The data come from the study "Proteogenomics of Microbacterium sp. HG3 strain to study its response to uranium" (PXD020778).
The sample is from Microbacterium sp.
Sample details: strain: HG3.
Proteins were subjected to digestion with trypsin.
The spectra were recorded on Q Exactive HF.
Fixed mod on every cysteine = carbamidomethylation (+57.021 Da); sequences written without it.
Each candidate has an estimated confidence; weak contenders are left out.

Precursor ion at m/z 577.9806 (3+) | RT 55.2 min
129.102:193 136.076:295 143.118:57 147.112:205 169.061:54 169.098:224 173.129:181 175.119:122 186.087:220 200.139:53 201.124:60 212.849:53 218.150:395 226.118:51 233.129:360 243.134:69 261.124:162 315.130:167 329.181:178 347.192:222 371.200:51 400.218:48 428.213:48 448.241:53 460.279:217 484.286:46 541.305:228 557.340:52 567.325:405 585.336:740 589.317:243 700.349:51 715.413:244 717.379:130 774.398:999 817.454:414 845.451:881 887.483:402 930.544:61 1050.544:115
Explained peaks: 774.398 y7, 845.451 b7, 585.336 b5, 817.454 a7, 567.325 b5-H2O, 887.483 y8, 218.150 y2, 233.129 internal-PY-CO, 136.076 Y immonium, 589.317 y5, 347.192 y3, 186.087 internal-GQ, 460.279 y4, 147.112 y1, 129.102 y1-H2O, 329.181 y3-H2O, 315.130 internal-GQE, 261.124 internal-PY, 717.379 y6, 1050.544 y9, 243.134 internal-EI, 201.124 y2-NH3, 200.139 y2-H2O, 557.340 a5, 371.200 b3, 700.349 y6-NH3, 428.213 internal-LGQE, 484.286 b4
Leading candidate: VRDLTPYLGQEIEAK (confidence 99%)
Modified residues: none
Precursor error: -0.2 ppm
Intensity explained: 84%
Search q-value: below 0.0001
Order not fixed by the main ion series: V1-D3